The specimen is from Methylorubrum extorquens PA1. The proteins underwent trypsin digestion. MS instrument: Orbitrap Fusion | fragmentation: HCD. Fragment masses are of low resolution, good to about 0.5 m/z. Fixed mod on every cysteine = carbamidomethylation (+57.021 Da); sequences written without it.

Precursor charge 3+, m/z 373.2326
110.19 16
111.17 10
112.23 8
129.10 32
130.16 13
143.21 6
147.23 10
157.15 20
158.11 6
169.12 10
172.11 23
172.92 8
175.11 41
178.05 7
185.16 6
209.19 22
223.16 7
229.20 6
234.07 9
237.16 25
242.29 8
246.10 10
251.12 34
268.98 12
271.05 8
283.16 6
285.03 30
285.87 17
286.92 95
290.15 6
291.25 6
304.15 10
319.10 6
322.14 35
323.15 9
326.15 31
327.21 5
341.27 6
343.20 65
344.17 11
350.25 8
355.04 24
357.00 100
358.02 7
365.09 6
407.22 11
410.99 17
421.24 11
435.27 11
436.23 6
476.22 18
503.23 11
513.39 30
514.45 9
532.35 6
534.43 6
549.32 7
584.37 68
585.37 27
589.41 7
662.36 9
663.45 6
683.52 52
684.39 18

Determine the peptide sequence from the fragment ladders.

The neutral mass of the precursor (m/z 373.2326, 3+) is 1116.676 Da.

y ions in order from the C-terminus, measured from water plus a proton (19.018):
y1 175.11: +156.09 = R
y2 246.10: +70.99 = A
y3 343.20: +97.10 = P
y5 513.39: +170.19 = possibly A + V, or G + L/I
y6 584.37: +70.98 = A
y7 683.52: +99.15 = V
From the last y ion up to MH+: 434.16 = a gap, left open

Take a proton (1.007) as the start and read the b series from the N-terminus:
b2 185.16: +184.15 = possibly A + L/I, or P + S
b4 435.27: +250.11 = possibly H + L/I, or S + Y
b5 534.43: +99.16 = V
b 662.36: +127.93 = possibly K/Q, or A + G

From b 662.36, y 513.39 and the neutral mass: 57.06 = G
From b 662.36, y 343.20 and the neutral mass: 113.13 = L/I

Together the steps give [184.15 Da][250.11 Da]VAGLPAR, with each open stretch written as its mass. Read L as L or I.

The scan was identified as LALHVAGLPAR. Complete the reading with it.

184.15 Da is LA, whose residues add up to 184.121.
250.11 Da is LH, whose residues add up to 250.143.
Whole peptide: calculated 1116.677 Da, measured 1116.676.

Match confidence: 99%
Identified fragments: 175.11: y1 +R; 246.10: y2 +A; 343.20: y3 +P; 172.11: y3 2+; 513.39: y5 +GL; 584.37: y6 +A; 683.52: y7 +V; 410.99: y8 2+ +H; 185.16: b2 +LA; 435.27: b4 +LH; 534.43: b5 +V; 662.36: b7 +AG; 326.15: y3-NH3; 157.15: a2 or y1-H2O; 110.19: immonium H; 514.45: y5 M+1; 585.37: y6 M+1; 684.39: y7 M+1